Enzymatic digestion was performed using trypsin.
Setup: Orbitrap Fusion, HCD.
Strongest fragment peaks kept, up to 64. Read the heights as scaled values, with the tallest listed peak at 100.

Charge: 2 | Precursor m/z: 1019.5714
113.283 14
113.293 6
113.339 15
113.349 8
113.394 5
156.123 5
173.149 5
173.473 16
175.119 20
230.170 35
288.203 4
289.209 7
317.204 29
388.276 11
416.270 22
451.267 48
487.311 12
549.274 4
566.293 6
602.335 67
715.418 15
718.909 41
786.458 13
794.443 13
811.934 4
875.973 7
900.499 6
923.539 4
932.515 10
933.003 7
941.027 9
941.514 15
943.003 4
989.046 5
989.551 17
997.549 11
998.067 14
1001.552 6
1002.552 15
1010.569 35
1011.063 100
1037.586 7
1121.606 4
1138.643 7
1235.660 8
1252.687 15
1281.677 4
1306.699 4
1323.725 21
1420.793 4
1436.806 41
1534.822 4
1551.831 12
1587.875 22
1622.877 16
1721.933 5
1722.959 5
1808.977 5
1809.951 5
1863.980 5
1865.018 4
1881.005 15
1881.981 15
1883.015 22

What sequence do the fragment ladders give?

The 2+ precursor ion, m/z 1019.5714, has neutral mass 2037.128 Da.

y ions, from the C-terminus, starting at water plus a proton (19.018):
y1 175.119: +156.101 = R
y2 288.203: +113.084 = L/I
y3 451.267: +163.064 = Y
y4 566.293: +115.026 = D
y6 1037.586: +471.293 = possibly K(+229.16) + N (order not shown)
y7 1138.643: +101.057 = T
y8 1252.687: +114.044 = N
y9 1323.725: +71.038 = A
y10 1436.806: +113.081 = L/I
y11 1551.831: +115.025 = D
y12 1622.877: +71.046 = A
y13 1721.933: +99.056 = V
Step from the last y ion to MH+: 316.20 = S with the terminal +229.16

b fragments, read from the N-terminus, starting with one proton (1.007):
b1 317.204: +316.197 = S with the terminal +229.16
b2 416.270: +99.066 = V
b3 487.311: +71.041 = A
b4 602.335: +115.024 = D
b5 715.418: +113.083 = L/I
b6 786.458: +71.040 = A
b7 900.499: +114.041 = N
b8 1001.552: +101.053 = T
b(n) 1587.875: +586.323 = a gap, left open
Gap between the last b ion and the whole peptide (MH+, less water): 432.25 = a gap, left open

Putting the steps together: (+229.16)-SVADLANT[471.293 Da]DYLR. This is not a full sequence. L stands for leucine or isoleucine, which have the same mass.

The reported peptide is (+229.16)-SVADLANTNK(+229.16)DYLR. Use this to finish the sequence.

NK(+229.16) weighs 471.301, for the gap of 471.293.
Its calculated mass is 2037.126 Da, and the precursor gives 2037.128.

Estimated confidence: 99%
Labelled peaks: 175.119 -> y1, 288.203 -> y2, 451.267 -> y3, 566.293 -> y4, 1037.586 -> y6, 1138.643 -> y7, 1252.687 -> y8, 1323.725 -> y9, 1436.806 -> y10, 718.909 -> y10^2, 1551.831 -> y11, 1622.877 -> y12, 811.934 -> y12^2, 1721.933 -> y13, 317.204 -> b1, 416.270 -> b2, 487.311 -> b3, 602.335 -> b4, 715.418 -> b5, 786.458 -> b6, 900.499 -> b7, 1001.552 -> b8, 1587.875 -> b11, 794.443 -> b11^2, 875.973 -> b12^2, 932.515 -> b13^2, 549.274 -> y4-17, 1121.606 -> y7-17, 1235.660 -> y8-17, 1306.699 -> y9-17, 1534.822 -> y11-17, 289.209 -> a1, 388.276 -> a2, 1010.569 -> prec-18^2, 1011.063 -> prec-17^2, 230.170 -> tag ion